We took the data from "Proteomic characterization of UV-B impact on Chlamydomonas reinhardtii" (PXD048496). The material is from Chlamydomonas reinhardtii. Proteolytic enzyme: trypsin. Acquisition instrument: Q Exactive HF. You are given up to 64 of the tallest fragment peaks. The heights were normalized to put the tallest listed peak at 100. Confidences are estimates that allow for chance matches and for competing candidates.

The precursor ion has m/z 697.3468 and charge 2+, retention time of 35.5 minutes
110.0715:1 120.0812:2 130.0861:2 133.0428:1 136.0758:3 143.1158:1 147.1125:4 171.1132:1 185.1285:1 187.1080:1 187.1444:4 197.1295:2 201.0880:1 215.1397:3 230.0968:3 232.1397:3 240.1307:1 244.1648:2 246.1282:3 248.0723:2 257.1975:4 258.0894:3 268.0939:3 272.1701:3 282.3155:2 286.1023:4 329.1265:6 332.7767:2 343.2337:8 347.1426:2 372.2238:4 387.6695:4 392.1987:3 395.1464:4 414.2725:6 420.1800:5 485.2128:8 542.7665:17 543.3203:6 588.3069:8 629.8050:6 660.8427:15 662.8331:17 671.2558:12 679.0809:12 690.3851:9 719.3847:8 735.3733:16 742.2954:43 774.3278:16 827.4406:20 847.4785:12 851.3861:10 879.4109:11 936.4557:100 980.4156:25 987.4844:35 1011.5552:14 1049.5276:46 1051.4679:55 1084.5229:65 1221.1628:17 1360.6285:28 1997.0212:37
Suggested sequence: [Gln->pyro-Glu]-QVVPC[Carbamidomethyl]HFEAPVK 0.90
Elemental formula: C64H96N16O17S
Precursor mass error: -5.0 ppm
Bonds covered: 8 of 11
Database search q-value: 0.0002
From protein: Uncharacterized protein (CHLRE_13g562750v5, A0A2K3CZ18)
Measured neutral mass: 1392.679 Da
What each peak is: 110.07 imm(H) | 120.08 imm(F) | 130.09 y1-NH3 | 133.04 imm(C(cam)) | 147.11 y1 | 343.23 y3 | 395.15 int(PC[Carbamidomethyl]H) | 414.27 y4 | 485.21 int(HFEA) | 542.77 y9^2+ | 543.32 y5 | 690.39 y6 | 742.30 int(PC[Carbamidomethyl]HFEA) | 827.44 y7 | 851.39 b7 | 980.42 b8 | 987.48 y8 | 1051.47 b9 | 1084.52 y9